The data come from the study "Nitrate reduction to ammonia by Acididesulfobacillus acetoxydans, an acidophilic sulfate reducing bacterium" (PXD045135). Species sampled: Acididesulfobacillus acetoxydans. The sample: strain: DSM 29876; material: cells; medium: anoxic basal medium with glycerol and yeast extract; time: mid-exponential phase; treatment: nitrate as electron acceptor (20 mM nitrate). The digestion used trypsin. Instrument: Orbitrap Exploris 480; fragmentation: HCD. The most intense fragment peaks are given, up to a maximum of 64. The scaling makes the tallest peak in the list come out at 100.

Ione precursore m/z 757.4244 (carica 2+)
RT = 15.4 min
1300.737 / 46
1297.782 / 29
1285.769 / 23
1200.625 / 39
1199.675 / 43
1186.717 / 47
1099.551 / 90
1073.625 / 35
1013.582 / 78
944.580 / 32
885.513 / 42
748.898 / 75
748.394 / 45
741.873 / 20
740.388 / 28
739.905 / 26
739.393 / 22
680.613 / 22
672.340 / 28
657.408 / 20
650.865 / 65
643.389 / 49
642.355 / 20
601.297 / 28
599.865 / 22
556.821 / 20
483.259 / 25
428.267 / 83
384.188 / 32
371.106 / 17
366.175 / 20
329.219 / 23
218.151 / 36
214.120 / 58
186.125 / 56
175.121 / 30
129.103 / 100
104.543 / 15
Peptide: NVTSVQDLTKPGVR
Certainty: 99%
Modified residues: none
Error: +5.4 ppm
Intensity explained: 47%
Bonds covered: 8 of 13
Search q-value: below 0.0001
Species: Acididesulfobacillus acetoxydans
Order not shown by the fragments: N1-V2, D7-L8, T9-K10, P11-V13
Peak labels: y1 = 175.121; a2 = 186.125; b2 = 214.120; b4-H2O = 384.188; y4 = 428.267; b5-H2O = 483.259; y10(2+) = 556.821; y12-NH3(2+) = 642.355; y12(2+) = 650.865; y6 = 657.408; precursor-NH3(2+) = 748.898; y8 = 885.513; y9 = 1013.582; y11 = 1199.675; y12 = 1300.737
Further peaks fit a co-eluting peptide: TKVLEKDVTLAVAK, 2+, precursor 757.96. Ions: y2 = 218.151; b3 = 329.219; y9 = 944.580; y10 = 1073.625; y11 = 1186.717; b12 = 1297.782